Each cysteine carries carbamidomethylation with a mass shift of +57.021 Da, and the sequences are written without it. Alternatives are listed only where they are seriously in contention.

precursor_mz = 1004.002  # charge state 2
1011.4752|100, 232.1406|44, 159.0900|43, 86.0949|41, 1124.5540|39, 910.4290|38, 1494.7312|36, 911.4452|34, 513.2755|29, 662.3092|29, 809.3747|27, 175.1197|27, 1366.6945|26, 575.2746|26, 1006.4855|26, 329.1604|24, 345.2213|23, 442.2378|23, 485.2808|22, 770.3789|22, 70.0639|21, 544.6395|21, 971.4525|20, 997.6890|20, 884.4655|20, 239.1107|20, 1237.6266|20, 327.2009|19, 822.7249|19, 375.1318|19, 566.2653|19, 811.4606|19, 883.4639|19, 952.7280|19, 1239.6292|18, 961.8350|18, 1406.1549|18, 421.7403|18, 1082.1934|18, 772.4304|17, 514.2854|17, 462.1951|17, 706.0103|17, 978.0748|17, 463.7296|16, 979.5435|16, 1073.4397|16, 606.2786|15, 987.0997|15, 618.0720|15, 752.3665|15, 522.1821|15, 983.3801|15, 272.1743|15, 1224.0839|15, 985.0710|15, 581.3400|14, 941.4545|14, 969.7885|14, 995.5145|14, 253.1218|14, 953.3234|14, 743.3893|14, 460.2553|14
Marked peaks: L/I immonium 86.0949 | W immonium 159.0900 | y1 175.1197 | y2 232.1406 | b3 329.1604 | y3 345.2213 | b4 442.2378 | y4 460.2553 | b5 513.2755 | y5 575.2746 | y6 662.3092 | b7-H2O 752.3665 | b7 770.3789 | y7 809.3747 | b8 883.4639 | b8 isotope 884.4655 | y8 910.4290 | b9-NH3 979.5435 | parent-NH3 2+ 995.5145 | y9 1011.4752 | y10 1124.5540 | y11 1237.6266 | y12 1366.6945 | y13 1494.7312
Peptide matches:
1. AAWLAQELLTTFSDDLGR, confident
Modified residues: none | Chemical formula: C90H139N23O29 | Monoisotopic mass: 2006.0109 Da | Backbone bonds with an ion: 15 of 17 | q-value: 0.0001 | From protein: SelT/SelW/SelH family protein (HU747_17925, A0ABR6VAF9) | Neutral mass: 2005.989 Da

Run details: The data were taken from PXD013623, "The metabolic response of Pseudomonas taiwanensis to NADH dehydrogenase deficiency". This sample is of Pseudomonas taiwanensis origin. The sample: strain: VLB120; material: cells. The proteins underwent trypsin digestion. The mass spectrometer used for acquisition was 6550 iFunnel Q-TOF LC/MS.